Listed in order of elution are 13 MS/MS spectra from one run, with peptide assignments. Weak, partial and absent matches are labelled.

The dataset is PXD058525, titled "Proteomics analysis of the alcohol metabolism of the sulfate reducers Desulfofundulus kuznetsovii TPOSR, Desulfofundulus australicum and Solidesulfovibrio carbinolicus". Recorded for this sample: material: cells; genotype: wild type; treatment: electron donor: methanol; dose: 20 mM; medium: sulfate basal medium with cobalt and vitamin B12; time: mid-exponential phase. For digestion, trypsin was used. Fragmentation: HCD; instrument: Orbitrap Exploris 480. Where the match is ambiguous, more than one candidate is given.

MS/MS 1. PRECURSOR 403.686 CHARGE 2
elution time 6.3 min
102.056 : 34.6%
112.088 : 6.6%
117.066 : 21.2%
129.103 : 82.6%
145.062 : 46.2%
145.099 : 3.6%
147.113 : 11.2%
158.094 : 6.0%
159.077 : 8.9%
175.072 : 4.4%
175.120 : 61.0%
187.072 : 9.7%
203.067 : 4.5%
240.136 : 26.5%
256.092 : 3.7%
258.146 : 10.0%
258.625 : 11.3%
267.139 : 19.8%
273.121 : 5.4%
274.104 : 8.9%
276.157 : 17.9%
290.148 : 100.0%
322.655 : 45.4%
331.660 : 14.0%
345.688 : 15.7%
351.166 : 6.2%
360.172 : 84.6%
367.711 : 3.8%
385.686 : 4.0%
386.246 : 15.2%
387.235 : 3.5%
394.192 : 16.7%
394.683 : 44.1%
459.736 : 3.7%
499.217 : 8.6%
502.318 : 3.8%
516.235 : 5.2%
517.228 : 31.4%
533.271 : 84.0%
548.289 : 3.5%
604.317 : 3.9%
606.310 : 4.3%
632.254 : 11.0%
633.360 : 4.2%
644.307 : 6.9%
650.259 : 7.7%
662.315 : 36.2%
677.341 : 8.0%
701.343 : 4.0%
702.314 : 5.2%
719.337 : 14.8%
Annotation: y2 290.15; y6++ 360.17; y4 533.27; y1 175.12; b2 145.06; y5-H2O++ 322.66; prec-H2O++ 394.68; y5 662.32; imm(E) 102.06; b5 517.23; int(EK-H2O) 240.14; a2 117.07; y4++ 267.14; y6 719.34; y5++ 331.66; y4-NH3++ 258.63; b6 632.25; int(EK) 258.15; int(GE) 187.07; int(GE-CO) 159.08; b3 274.10; b5-H2O 499.22; y5-H2O 644.31; imm(R-NH3) 112.09; y6-H2O++ 351.17; y1-NH3 158.09; y2-NH3 273.12; y6-NH3 702.31; b3-H2O 256.09
Candidates, best first: {"SGEKDDR": "80%", "other": "20%"}
Neutral mass: 805.357 Da

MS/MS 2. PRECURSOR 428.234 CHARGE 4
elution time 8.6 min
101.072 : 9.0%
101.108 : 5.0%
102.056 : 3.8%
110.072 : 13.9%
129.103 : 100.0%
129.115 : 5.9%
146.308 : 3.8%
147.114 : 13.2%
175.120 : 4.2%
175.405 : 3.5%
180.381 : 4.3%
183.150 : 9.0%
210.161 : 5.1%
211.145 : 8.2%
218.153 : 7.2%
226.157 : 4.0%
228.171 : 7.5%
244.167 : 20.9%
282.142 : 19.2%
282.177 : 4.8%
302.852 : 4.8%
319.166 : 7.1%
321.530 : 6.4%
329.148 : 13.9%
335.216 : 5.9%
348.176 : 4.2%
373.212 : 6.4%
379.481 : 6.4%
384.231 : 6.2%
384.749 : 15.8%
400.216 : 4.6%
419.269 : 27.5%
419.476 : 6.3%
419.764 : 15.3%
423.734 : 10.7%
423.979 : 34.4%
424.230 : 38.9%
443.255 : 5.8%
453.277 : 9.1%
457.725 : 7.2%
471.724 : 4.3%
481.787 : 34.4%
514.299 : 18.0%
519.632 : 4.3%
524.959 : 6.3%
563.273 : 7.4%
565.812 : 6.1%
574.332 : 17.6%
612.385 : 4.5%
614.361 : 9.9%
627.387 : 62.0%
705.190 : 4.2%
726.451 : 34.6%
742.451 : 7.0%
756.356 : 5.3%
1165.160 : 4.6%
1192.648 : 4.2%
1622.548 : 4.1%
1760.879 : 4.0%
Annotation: prec-NH3++++ 13C 424.23; prec-NH3++++ 423.98; y9++ 481.79; b5++ 282.14; y11++ 574.33; y7++ 384.75; imm(H) 110.07; prec-H2O++++ 423.73; y8++ 453.28; imm(Q) 101.07; b5 563.27; y9+++ 321.53; y15+++ 524.96; y11-NH3++ 565.81; imm(R) 129.12; y6++ 335.22; b9++ 471.72; y1 175.12
Candidates, best first: {"HRGPDGQGHVALRPGR": "90%"}
Calculated monoisotopic mass: 1708.8982 Da; Neutral mass: 1708.907 Da

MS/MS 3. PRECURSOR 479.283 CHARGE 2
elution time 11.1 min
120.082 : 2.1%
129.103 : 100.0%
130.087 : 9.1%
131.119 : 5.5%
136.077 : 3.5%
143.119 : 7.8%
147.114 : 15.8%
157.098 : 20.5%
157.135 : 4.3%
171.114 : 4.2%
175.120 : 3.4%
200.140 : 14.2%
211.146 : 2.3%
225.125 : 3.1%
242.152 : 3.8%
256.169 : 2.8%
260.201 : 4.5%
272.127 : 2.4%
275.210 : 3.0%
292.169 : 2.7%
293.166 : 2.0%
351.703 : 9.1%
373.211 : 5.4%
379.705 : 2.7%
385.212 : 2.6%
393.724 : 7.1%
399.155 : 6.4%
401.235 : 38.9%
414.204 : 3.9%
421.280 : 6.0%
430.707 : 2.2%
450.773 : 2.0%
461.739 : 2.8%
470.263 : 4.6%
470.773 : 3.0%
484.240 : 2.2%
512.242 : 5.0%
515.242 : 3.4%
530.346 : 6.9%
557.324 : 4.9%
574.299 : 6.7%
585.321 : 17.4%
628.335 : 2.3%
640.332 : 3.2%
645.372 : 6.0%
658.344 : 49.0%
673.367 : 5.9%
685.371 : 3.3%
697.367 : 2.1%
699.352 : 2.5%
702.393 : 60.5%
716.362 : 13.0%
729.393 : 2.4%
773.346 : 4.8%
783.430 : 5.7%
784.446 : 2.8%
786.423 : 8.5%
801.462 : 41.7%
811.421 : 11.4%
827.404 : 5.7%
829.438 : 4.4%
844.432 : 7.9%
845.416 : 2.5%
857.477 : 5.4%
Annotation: a2 129.10; y6 702.39; y7 801.46; y7++ 401.24; b2 157.10; y1 147.11; y6++ 351.70; y1-NH3 130.09; y4 530.35; y5 645.37; y6-NH3 685.37; b3 256.17; int(VGD) 272.13; y8++ 450.77
Candidates, best first: {"GVVGDNLRK": "85%", "other": "15%"}
Calculated monoisotopic mass: 956.5403 Da; Neutral mass: 956.551 Da

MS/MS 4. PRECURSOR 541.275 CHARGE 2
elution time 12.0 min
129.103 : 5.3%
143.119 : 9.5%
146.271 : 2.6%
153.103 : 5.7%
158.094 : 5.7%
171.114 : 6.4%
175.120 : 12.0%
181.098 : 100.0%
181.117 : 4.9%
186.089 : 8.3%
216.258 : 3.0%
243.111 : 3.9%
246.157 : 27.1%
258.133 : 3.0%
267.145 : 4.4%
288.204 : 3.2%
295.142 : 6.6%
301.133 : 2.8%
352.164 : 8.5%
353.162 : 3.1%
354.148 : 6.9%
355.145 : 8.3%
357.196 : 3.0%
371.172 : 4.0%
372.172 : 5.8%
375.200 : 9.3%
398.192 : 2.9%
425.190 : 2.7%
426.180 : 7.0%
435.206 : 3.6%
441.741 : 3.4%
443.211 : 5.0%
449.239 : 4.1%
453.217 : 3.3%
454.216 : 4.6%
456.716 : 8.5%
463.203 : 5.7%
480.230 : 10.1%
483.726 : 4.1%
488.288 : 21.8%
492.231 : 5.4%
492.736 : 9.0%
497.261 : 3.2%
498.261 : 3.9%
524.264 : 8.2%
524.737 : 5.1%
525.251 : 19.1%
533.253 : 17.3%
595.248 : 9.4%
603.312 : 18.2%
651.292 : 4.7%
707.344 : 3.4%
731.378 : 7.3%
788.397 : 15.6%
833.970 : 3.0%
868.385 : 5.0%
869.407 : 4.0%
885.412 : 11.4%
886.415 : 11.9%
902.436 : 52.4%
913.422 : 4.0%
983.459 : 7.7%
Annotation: y2 246.16; y5 603.31; y1 175.12; y3 375.20; y1-NH3 158.09; b9++ 454.22; b7 707.34
Candidates, best first: {"HAAQAVEEAR": "40%", "other": "60%"}
Neutral mass: 1080.535 Da

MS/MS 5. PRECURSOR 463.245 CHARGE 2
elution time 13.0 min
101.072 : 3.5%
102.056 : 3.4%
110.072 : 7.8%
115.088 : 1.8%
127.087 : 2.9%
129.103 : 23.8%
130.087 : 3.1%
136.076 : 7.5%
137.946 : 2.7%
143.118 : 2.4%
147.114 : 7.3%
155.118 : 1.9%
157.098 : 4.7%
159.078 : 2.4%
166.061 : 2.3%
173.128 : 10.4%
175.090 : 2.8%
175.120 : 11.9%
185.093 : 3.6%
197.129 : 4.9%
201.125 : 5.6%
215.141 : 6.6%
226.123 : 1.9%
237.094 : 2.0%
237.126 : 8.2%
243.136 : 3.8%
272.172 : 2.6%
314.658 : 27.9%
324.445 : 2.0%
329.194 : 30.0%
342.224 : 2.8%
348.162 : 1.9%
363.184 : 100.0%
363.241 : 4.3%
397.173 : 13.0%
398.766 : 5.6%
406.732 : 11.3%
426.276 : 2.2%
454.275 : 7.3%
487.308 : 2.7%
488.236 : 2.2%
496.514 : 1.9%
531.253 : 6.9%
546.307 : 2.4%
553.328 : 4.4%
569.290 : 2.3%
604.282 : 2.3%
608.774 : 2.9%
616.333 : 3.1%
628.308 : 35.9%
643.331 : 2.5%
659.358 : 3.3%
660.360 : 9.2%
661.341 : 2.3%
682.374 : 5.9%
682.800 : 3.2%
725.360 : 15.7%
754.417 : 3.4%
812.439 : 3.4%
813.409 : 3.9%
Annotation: y7++ 363.18; y6 628.31; y3 329.19; y6++ 314.66; y7 725.36; int(PPSD) 397.17; y1 175.12; a2 173.13; y5 531.25; b2 201.13; int(SP-CO) 157.10; int(SP) 185.09
Candidates, best first: {"LSPPSDPGR": "85%", "other": "15%"}
Calculated monoisotopic mass: 924.4665 Da; Neutral mass: 924.475 Da

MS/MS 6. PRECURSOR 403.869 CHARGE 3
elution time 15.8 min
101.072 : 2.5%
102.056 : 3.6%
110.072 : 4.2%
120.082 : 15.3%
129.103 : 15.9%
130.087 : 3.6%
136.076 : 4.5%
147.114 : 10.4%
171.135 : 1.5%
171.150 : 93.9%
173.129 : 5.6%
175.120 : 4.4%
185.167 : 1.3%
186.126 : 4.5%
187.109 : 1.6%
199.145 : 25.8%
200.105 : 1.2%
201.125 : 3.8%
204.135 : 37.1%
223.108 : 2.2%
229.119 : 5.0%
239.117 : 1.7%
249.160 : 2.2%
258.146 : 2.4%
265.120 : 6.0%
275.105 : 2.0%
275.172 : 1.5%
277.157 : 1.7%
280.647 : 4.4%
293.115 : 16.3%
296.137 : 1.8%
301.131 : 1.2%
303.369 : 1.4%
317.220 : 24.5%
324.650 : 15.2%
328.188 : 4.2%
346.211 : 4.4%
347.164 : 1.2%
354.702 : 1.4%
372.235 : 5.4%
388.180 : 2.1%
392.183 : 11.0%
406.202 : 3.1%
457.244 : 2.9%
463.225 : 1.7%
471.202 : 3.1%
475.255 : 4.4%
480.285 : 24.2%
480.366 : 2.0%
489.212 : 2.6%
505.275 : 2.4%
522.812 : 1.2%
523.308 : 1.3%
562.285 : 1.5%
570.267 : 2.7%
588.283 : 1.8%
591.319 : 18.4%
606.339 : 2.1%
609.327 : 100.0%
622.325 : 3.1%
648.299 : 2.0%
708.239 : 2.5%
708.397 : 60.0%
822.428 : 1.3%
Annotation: y1-H2O 129.10; imm(F) 120.08; y1 147.11; imm(Y) 136.08; y4 475.26; y3 346.21; imm(H) 110.07; imm(E) 102.06; y1-NH3 130.09; b4-H2O 471.20; y5 622.33; y4-H2O 457.24; b5-H2O 570.27; b4 489.21; imm(Q) 101.07; y2-NH3 258.15; a2 223.11; b5 588.28; y2 275.17
Candidates, best first: {"SYHTVFEAQK": "90%"}
Calculated monoisotopic mass: 1208.5826 Da; Neutral mass: 1208.585 Da
Probably co-isolated: VVEYIGK [z=2] - b2 199.15; y2 204.14; y3 317.22; b3 328.19; y4 480.29; y5 609.33; y6 708.40

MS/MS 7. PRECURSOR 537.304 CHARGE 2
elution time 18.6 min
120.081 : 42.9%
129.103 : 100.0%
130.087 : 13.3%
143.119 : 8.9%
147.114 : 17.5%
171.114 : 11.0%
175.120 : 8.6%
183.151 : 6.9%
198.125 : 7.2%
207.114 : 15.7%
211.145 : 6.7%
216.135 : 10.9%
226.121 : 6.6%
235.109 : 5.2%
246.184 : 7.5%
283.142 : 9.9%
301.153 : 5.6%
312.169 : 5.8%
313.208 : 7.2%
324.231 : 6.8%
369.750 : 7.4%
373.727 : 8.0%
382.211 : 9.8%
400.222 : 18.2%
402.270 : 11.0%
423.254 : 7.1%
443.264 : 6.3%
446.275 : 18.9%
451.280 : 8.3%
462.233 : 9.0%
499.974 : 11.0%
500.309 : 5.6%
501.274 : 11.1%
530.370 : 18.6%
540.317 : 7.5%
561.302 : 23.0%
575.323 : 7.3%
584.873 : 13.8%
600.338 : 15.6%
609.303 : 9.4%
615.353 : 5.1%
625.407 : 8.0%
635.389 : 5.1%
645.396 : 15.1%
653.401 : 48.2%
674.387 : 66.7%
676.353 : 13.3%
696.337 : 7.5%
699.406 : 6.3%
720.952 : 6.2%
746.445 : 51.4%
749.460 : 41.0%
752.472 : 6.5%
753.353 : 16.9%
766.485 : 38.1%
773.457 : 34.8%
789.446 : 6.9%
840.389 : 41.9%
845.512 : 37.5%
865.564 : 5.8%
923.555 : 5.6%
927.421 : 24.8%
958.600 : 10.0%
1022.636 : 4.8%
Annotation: y6 674.39; y7 773.46; b5 400.22; b7 600.34; a3 216.14; b4-H2O 283.14; b5-H2O 382.21; y1 175.12; b3-H2O 226.12; b4 301.15
Candidates, best first: {"VSGGVSILADR": "55%", "other": "45%"}
Neutral mass: 1072.593 Da
Probably co-isolated: FSSGSFTEGR [z=2] - b2 235.11; y4 462.23; y5 609.30; y6 696.34; y7 753.35; y8 840.39; y9 927.42

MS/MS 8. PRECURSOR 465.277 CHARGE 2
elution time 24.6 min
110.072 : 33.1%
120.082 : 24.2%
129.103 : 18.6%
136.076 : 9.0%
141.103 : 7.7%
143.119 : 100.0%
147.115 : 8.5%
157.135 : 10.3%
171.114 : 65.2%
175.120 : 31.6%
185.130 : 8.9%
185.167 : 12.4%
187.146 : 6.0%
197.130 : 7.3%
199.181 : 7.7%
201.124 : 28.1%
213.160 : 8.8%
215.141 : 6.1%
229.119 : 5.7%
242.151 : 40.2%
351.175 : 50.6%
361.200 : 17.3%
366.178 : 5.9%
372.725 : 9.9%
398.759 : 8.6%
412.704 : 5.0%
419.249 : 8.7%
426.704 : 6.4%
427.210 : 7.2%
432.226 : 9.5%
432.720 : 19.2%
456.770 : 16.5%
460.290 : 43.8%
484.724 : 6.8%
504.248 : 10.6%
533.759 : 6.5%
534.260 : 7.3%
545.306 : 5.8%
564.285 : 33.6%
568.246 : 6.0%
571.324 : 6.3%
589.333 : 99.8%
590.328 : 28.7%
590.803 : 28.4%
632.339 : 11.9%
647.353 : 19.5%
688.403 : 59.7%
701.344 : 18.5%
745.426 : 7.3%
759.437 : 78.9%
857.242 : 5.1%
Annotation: a2 143.12; y5 589.33; y7 759.44; b2 171.11; y6 688.40; y4 460.29; b3 242.15; y1 175.12; int(VE-CO) 201.12; int(LA-CO) 157.14; int(LA) 185.13; int(LT-H2O) 197.13; y5-H2O 571.32; int(LT) 215.14; int(LT-CO) 187.15; int(VE) 229.12
Candidates, best first: {"GLAVEALTR": "90%"}
Calculated monoisotopic mass: 928.5342 Da; Neutral mass: 928.539 Da

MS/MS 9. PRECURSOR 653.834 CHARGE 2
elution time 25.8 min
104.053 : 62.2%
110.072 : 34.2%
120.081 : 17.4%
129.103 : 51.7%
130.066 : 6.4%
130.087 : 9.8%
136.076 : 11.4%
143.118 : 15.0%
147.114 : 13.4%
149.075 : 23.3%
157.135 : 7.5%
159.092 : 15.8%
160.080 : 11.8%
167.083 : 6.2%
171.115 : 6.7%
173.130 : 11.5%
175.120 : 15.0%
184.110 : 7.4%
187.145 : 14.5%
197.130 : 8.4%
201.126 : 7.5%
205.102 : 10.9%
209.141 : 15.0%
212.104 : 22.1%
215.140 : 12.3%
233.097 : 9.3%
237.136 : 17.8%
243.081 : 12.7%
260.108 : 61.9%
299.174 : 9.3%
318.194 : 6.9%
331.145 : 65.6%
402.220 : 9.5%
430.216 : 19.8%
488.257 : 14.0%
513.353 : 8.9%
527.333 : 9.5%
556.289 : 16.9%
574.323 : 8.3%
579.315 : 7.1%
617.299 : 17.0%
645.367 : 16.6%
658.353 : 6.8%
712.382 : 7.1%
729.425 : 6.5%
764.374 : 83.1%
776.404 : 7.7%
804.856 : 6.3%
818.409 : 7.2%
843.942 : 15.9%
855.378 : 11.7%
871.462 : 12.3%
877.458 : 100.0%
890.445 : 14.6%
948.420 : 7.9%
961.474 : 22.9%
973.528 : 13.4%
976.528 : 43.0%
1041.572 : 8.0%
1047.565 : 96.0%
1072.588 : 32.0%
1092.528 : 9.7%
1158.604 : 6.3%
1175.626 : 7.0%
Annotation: y8 877.46; y10 1047.57; y7 764.37; b3 331.15; imm(M) 104.05; b2 260.11; y9 976.53; b4 430.22; imm(F) 120.08; y6 617.30; int(AV-CO) 143.12; y1 175.12; y5 488.26; b2-NH3 243.08; a4 402.22; int(QAV) 299.17; y11-H2O++ 579.32; y11 1175.63; int(AV) 171.12; y11-NH3 1158.60
Candidates, best first: {"MQAVIFENGAAR": "99%"}
Calculated monoisotopic mass: 1305.6500 Da; Neutral mass: 1305.653 Da

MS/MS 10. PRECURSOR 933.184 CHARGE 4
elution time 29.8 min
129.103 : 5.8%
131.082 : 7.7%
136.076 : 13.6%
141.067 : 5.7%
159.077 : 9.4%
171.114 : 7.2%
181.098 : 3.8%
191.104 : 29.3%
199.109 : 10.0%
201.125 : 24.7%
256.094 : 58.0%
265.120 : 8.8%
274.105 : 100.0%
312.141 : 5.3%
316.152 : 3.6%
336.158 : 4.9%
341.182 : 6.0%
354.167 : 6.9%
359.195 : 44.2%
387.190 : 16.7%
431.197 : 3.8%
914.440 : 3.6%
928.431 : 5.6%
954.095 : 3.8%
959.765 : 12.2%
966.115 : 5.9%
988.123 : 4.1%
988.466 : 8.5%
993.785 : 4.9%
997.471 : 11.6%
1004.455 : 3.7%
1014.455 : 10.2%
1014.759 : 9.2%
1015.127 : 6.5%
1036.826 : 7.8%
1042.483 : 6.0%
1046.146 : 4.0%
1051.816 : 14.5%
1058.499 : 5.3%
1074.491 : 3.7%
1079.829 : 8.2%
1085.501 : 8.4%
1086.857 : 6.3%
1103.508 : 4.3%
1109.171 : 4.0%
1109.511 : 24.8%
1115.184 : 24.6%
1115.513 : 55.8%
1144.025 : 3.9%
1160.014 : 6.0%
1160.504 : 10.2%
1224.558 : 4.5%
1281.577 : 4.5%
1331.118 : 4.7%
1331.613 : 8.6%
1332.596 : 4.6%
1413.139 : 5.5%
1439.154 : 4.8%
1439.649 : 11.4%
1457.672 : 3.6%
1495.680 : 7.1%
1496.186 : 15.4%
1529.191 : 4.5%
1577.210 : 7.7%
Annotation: nothing assigned
Candidates, best first: none found
Neutral mass: 3728.707 Da

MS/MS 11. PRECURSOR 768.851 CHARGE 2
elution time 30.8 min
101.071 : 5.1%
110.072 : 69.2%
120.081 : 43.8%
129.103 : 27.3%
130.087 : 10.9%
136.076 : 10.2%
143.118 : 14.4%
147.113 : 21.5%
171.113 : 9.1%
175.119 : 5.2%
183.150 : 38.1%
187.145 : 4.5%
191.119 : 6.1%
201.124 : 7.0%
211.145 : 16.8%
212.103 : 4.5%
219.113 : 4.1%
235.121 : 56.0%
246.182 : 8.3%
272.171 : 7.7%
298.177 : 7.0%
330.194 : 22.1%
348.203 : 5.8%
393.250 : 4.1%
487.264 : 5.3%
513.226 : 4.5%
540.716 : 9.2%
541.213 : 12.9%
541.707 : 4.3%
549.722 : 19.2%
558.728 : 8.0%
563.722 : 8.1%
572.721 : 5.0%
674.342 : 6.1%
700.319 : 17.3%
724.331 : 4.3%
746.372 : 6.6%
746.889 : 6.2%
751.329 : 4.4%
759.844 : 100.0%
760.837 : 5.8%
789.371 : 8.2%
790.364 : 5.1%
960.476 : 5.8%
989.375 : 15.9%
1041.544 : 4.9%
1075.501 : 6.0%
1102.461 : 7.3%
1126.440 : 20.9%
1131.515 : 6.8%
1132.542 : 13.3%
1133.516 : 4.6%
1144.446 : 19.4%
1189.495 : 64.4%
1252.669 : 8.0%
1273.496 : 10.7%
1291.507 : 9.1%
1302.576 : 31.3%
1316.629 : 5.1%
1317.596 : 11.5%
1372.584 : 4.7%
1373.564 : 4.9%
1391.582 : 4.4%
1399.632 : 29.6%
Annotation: nothing assigned
Candidates, best first: none found
Neutral mass: 1535.687 Da

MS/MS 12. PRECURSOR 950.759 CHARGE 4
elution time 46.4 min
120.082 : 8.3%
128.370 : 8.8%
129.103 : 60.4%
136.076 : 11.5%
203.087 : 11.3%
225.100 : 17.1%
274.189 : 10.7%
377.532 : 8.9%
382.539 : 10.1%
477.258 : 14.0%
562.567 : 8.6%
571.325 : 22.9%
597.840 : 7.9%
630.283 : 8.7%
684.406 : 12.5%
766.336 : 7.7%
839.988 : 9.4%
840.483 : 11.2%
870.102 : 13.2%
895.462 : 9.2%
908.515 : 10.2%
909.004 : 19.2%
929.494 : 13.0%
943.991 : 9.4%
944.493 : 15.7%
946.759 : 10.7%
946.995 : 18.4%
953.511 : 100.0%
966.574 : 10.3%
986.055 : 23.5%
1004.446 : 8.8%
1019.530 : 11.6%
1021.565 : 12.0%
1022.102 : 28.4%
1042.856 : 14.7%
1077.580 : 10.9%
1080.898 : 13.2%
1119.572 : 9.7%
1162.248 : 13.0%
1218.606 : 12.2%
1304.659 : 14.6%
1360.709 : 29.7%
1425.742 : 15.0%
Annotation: nothing assigned
Candidates, best first: no confident match
Neutral mass: 3799.007 Da

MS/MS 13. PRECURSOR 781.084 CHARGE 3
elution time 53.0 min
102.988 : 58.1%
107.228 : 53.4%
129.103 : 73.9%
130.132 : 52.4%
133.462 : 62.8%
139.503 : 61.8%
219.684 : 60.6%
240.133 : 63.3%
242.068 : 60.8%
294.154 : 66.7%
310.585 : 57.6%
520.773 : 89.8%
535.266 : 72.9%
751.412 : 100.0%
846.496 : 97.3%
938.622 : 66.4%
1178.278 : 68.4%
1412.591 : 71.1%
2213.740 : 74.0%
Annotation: nothing assigned
Candidates, best first: no reliable match
Neutral mass: 2340.230 Da